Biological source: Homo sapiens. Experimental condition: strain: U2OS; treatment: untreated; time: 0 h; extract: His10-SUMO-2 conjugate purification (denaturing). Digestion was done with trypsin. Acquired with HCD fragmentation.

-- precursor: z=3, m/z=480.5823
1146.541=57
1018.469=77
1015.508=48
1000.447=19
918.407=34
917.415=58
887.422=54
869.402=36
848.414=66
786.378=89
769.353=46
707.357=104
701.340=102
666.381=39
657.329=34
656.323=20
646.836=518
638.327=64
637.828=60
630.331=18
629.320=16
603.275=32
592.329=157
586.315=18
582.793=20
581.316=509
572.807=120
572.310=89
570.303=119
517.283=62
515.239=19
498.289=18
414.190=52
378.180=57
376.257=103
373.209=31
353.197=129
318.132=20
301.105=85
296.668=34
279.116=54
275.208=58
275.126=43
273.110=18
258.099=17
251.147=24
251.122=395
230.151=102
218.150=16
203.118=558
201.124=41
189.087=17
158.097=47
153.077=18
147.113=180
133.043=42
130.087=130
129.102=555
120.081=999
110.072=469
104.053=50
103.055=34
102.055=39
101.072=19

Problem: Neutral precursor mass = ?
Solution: 1438.725 Da; that is (m/z − 1.00728) times 3.

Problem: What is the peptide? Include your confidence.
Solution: FMQRGLDSETKK (99%)

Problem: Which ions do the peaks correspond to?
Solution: 101.07 -> Q immonium | 102.06 -> E immonium | 104.05 -> M immonium | 120.08 -> F immonium | 129.10 -> y1-H2O | 130.09 -> y1-NH3 | 147.11 -> y1 | 230.15 -> internal TK | 251.12 -> a2 | 275.21 -> y2 | 279.12 -> b2 | 296.67 -> y5++ | 318.13 -> internal SET | 376.26 -> y3 | 517.28 -> y9++ | 572.31 -> y10-H2O++ | 572.81 -> y10-NH3++ | 581.32 -> y10++ | 592.33 -> y5 | 603.28 -> b5-NH3 | 637.83 -> y11-H2O++ | 638.33 -> y11-NH3++ | 646.84 -> y11++ | 707.36 -> y6 | 848.41 -> b7 | 918.41 -> b8-NH3

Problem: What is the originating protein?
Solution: M-phase phosphoprotein 6 (MPHOSPH6, Q99547), residues 18 to 29.

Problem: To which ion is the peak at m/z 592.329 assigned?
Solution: Ion: y5. m/z: 592.329. Corresponds to the last 5 residues (SETKK), charge 1+.

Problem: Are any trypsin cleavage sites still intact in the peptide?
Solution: The missed-cleavage count is 2, with no cut after R4 and K11.